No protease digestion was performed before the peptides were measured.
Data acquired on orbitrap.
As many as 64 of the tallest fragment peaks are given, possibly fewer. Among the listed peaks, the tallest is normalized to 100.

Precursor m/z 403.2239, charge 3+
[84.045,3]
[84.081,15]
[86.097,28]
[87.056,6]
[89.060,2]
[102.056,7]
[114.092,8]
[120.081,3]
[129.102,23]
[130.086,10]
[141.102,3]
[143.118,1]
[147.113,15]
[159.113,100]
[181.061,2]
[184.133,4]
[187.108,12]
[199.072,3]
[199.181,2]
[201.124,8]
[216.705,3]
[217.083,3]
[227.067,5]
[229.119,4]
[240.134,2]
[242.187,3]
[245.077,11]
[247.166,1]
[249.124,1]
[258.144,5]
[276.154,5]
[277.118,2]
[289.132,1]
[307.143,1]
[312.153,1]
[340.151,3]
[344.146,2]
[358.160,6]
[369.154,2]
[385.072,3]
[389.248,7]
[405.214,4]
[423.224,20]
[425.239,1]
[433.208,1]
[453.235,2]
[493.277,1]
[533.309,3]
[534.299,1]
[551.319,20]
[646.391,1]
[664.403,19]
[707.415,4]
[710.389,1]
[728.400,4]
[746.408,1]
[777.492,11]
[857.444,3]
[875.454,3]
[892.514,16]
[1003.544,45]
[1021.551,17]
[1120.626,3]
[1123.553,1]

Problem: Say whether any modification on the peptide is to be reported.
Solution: No, none to report.

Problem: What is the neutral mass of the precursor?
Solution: The expression (m/z − 1.00728) × 3 evaluates to 1206.650 Da.

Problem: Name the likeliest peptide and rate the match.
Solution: SVEDLLKFEK
P(correct): 99%

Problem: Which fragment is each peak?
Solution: imm E-H2O (84.045), imm K-NH3 (84.081), imm L/I (86.097), imm E (102.056), imm F (120.081), y1-H2O (129.102), y1-NH3 (130.086), y1 (147.113), a2 (159.113), b2 (187.108), VE-CO internal (201.124), ED-CO internal (217.083), ED-H2O internal (227.067), VE internal (229.119), LK internal (242.187), ED internal (245.077), FE-CO internal (249.124), y2-H2O (258.144), y2 (276.154), FE internal (277.118), EDL-H2O internal (340.151), VED internal (344.146), EDL internal (358.160), y6^2 (389.248), y3-H2O (405.214), y3 (423.224), y4-H2O (533.309), y4 (551.319), y5-H2O (646.391), y5 (664.403), y6 (777.492), y7 (892.514), y8-H2O (1003.544), y8 (1021.551), y9 (1120.626)

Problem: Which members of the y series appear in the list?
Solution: y1, y2, y3, y4, y5, y6, y7, y8 and y9.

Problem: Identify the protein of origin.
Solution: Mitochondrial fission 1 protein (FIS1, Q9Y3D6), residues 10 to 19.

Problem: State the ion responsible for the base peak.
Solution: Peak m/z 159.113 -> a2: the first 2 residues (SV), charge 1+, minus CO.

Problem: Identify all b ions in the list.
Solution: b2.